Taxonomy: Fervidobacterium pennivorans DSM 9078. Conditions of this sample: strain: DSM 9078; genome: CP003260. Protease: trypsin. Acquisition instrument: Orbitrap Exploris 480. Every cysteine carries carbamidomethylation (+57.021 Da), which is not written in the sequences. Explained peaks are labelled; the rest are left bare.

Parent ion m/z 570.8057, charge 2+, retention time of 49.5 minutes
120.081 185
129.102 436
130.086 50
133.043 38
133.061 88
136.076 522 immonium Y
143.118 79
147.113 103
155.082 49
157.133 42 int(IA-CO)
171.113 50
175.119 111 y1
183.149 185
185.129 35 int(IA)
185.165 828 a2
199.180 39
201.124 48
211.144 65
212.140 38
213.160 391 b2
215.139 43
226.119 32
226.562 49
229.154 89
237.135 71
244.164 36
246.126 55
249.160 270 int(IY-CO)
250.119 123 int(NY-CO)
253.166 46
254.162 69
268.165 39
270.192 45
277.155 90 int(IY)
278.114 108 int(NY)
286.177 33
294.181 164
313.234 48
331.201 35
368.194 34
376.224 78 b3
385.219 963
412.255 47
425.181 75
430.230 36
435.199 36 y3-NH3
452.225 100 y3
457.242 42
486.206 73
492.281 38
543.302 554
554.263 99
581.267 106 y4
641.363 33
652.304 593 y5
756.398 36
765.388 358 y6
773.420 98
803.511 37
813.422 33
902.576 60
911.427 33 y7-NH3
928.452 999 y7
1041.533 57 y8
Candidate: VIYIAENYR
How sure: 0.99
Next best: nothing close
Formula: C53H81N13O15
Calculated monoisotopic mass: 1139.5975 Da
Matched intensity: 52%
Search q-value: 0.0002
Observed mass: 1139.597 Da